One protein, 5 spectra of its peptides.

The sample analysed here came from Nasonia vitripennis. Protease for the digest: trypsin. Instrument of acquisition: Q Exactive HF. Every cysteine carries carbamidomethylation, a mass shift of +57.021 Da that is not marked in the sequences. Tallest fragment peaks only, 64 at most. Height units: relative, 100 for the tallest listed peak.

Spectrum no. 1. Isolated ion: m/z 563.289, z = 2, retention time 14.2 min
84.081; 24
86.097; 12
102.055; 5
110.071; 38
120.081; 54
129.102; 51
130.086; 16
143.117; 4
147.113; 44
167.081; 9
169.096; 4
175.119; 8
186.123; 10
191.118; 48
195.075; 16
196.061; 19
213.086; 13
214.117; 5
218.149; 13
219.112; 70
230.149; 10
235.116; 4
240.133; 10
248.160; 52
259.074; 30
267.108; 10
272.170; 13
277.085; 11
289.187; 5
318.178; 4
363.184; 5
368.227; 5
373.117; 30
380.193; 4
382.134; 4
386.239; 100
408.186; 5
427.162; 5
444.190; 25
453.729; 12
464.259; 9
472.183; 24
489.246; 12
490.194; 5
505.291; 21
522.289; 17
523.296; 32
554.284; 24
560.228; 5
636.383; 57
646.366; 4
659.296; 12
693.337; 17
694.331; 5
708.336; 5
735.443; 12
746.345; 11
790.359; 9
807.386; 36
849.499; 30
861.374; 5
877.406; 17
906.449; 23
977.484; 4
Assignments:
y1 +K 147.113
y2 +A 218.149
y3 +A 289.187
y4 +P 386.239
y5 +H 523.296
y6 +I 636.383
y7 +V 735.443
y7^2+ 368.227
y8 +N 849.499
b2 +EM[+15.9949] 277.085
b4 +NV 490.194
y1-H2O 129.102
y1-NH3 130.086
b2-CH4SO 213.086
b2-H2O 259.074
b3-H2O 373.117
b4-H2O 472.183
a1 102.055
precursor-H2O^2+ 554.284
PA internal 169.096
NV-CO internal 186.123
NV internal 214.117
PAA internal 240.133
NVIH internal 464.259
imm K-NH3 84.081
imm L/I 86.097
imm H 110.071
Peptide: EM[+15.9949]NVIHPAAK
Reliability: 0.99
Probable second peptide in the scan: FAVNSDKDTK/2 at m/z 562.78, with b2 219.112, y2 248.160, b3 318.178, y3 363.184, y6 693.337, y7 807.386, b8 877.406, y8 906.449, y9 977.484

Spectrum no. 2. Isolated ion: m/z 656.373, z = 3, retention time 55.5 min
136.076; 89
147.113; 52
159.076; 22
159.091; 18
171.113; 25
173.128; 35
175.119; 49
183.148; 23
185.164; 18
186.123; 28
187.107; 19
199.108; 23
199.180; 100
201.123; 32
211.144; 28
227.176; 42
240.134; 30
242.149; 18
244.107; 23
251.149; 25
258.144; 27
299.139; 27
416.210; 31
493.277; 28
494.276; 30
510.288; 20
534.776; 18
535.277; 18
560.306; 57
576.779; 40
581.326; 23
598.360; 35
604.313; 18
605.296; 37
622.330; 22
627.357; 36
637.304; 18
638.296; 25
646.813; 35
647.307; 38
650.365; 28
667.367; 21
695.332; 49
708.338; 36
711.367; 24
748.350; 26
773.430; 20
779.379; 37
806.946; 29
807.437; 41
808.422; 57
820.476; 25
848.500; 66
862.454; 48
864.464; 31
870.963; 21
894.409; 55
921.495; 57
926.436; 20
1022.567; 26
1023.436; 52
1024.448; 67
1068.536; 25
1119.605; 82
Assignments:
y1 +K 147.113
y4 +AFQ 493.277
y6 +SD 695.332
y7 +I 808.422
y8 +L 921.495
y9 +T 1022.567
y10 +P 1119.605
y10^2+ 560.306
y14^2+ 806.946
y15^2+ +Q 870.963
b2 +LL 227.176
b5 +QKD 598.360
b7 +IH 848.500
b14^2+ 773.430
y2-NH3 258.144
y15-NH3^2+ 862.454
b5-NH3 581.326
a2 199.180
precursor-H2O^3+ 650.365
KDIH internal 494.276
Peptide: LLQKDIHPTLISDAFQK
Reliability: 0.99

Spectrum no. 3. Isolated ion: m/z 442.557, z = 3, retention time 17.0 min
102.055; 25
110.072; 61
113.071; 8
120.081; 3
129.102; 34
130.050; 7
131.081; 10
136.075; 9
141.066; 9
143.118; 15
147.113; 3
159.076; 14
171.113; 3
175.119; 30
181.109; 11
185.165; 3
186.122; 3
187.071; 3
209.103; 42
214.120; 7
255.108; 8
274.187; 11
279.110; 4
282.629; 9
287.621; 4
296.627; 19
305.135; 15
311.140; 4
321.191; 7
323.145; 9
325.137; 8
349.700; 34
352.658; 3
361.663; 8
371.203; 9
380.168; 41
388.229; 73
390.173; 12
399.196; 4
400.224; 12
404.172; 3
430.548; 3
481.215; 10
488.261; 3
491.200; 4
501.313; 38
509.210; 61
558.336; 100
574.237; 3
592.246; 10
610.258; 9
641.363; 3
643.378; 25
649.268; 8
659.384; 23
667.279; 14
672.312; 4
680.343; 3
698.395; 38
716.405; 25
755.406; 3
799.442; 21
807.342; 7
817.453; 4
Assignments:
y1 +R 175.119
y2 +V 274.187
y3 +N 388.229
y4 +I 501.313
y5 +G 558.336
y6 +T 659.384
y7 +G 716.405
y8 +T 817.453
b2 +HA 209.103
b3 +N 323.145
b4 +G 380.168
b5 +E 509.210
b5^2+ 255.108
b6 +T 610.258
b7 +G 667.279
y3-NH3 371.203
y6-H2O^2+ 321.191
y7-H2O 698.395
y7-H2O^2+ 349.700
y8-H2O 799.442
y8-H2O^2+ 400.224
b3-H2O 305.135
b5-H2O 491.200
b6-H2O 592.246
b6-H2O^2+ 296.627
b7-H2O 649.268
b7-H2O^2+ 325.137
b9-H2O 807.342
b9-H2O^2+ 404.172
a2 181.109
a5 481.215
TG-CO internal 131.081
TG-H2O internal 141.066
GI-CO internal 143.118
TG internal 159.076
GI internal 171.113
NV-CO internal 186.122
GE internal 187.071
NV internal 214.120
imm E 102.055
imm H 110.072
Peptide: HANGETGTGINVR
Reliability: 0.99

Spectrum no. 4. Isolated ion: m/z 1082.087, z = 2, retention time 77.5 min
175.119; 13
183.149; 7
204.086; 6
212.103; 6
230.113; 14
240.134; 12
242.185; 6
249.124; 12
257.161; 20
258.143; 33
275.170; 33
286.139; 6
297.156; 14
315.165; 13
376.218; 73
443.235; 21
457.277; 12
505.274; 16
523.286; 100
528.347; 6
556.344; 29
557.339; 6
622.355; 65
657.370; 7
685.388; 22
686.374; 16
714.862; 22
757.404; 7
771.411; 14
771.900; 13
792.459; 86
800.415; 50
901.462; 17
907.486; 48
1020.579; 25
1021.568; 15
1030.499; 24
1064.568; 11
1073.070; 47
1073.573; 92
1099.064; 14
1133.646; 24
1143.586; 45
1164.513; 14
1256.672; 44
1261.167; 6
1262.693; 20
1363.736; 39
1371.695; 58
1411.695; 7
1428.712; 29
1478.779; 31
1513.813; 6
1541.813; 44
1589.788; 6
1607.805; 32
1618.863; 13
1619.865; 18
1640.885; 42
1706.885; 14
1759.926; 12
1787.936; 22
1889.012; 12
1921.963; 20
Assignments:
y2 +QK 275.170
y3 +T 376.218
y4 +F 523.286
y5 +V 622.355
y7 +GI 792.459
y8 +D 907.486
y9 +I 1020.579
y10 +L 1133.646
y11 +E 1262.693
y12 +T 1363.736
y13 +D 1478.779
y14 +E 1607.805
y15 +V 1706.885
y18 +GGT 1921.963
b2 +KL 242.185
b5 +GGT 457.277
b6 +V 556.344
b7 +E 685.388
b8 +D 800.415
b9 +T 901.462
b10 +E 1030.499
b11 +L 1143.586
b12 +I 1256.672
b13 +D 1371.695
b14 +G 1428.712
b14^2+ 714.862
b15 +I 1541.813
b15^2+ 771.411
b16 +V 1640.885
b17 +F 1787.936
b18 +T 1889.012
y2-H2O 257.161
y2-NH3 258.143
y4-H2O 505.274
y14-H2O 1589.788
b14-NH3 1411.695
a6 528.347
a15 1513.813
precursor-H2O^2+ 1073.070
precursor-NH3^2+ 1073.573
TQ-H2O internal 212.103
TQ internal 230.113
FT internal 249.124
IDG internal 286.139
GGTV internal 315.165
Peptide: KLGGTVEDTELIDGIVFTQK
Reliability: 0.90

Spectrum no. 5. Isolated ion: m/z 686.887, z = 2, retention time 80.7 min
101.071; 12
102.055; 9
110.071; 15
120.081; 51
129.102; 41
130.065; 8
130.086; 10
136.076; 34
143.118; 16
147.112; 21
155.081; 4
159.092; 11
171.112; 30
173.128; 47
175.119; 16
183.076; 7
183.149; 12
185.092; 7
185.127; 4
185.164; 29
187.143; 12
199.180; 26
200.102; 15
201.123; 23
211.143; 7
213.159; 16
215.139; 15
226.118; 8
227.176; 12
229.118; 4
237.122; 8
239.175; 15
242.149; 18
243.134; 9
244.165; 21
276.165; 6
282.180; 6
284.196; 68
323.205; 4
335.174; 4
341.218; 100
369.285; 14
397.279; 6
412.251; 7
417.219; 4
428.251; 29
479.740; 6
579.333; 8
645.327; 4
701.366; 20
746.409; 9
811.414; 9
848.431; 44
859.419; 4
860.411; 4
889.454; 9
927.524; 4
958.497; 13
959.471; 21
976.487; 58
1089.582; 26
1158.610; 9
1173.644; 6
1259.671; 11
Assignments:
y1 +K 147.112
y2 +P 244.165
y3 +P 341.218
y4 +S 428.251
y6 +CI 701.366
y7 +F 848.431
y8 +Q 976.487
y9 +I 1089.582
y11 +GL 1259.671
b2 +IG 171.112
b3 +L 284.196
b4 +I 397.279
y1-H2O 129.102
y1-NH3 130.086
y3-H2O 323.205
y8-NH3 959.471
y8-H2O^2+ 479.740
a2 143.118
a4 369.285
IS-CO internal 173.128
SP internal 185.092
LI-CO internal 199.180
IS internal 201.123
LI internal 227.176
IQ internal 242.149
GLIQ internal 412.251
imm Q 101.071
imm F 120.081
Peptide: IGLIQFCISPPK
Reliability: 0.99

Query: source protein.
T-complex protein 1 subunit delta (100118805, A0A7M7G3I7).

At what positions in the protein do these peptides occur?
EMNVIHPAAK (70-79), LLQKDIHPTLISDAFQK (113-129), KLGGTVEDTELIDGIVFTQK (203-222), IGLIQFCISPPK (237-248), HANGETGTGINVR (474-486).

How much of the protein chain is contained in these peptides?
The coverage comes to 72 of 530 residues, or 14%.